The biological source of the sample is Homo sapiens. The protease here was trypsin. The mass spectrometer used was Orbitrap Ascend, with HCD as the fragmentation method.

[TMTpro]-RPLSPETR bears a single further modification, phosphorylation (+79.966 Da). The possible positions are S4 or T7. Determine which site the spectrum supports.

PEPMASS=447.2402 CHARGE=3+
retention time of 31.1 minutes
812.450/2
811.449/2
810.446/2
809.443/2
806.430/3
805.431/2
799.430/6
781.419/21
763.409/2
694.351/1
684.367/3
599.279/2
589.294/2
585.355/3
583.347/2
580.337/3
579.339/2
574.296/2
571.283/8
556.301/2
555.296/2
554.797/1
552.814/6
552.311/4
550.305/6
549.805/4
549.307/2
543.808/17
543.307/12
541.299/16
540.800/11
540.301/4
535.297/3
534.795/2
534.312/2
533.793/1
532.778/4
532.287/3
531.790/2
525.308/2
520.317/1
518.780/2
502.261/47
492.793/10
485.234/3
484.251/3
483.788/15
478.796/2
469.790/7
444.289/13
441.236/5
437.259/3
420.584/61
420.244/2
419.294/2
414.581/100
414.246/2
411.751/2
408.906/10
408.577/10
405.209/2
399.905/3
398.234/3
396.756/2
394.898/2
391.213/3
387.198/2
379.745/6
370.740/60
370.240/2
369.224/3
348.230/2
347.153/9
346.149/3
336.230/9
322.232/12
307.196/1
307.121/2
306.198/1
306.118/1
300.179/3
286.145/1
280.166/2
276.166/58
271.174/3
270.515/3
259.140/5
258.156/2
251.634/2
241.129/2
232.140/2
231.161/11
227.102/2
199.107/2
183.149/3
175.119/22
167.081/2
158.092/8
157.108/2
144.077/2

Assigned site S4: [TMTpro]-RPLS[Phospho]PETR. Placement on S4 fits y2 at 276.166, y4 at 502.261 and b6^2 at 532.778; placement on T7 does not.

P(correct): 99%
Fragment matches: {"175.12": "y1", "276.17": "y2", "405.21": "y3", "502.26": "y4", "251.63": "y4^2", "231.16": "b1^2", "336.23": "b3^2", "532.78": "b6^2", "157.11": "y1-18", "158.09": "y1-17", "258.16": "y2-18", "259.14": "y2-17", "387.20": "y3-18", "484.25": "y4-18", "485.23": "y4-17", "571.28": "y5-98", "286.15": "y5-98^2", "684.37": "y6-98", "781.42": "y7-98", "391.21": "y7-98^2", "271.17": "b2-17^2", "370.74": "b4-98^2", "483.79": "b6-98^2", "534.31": "b7-98^2", "574.30": "b7-18^2", "414.58": "p-98^3", "441.24": "p-18^3", "199.11": "PE-28 internal", "227.10": "PE internal"}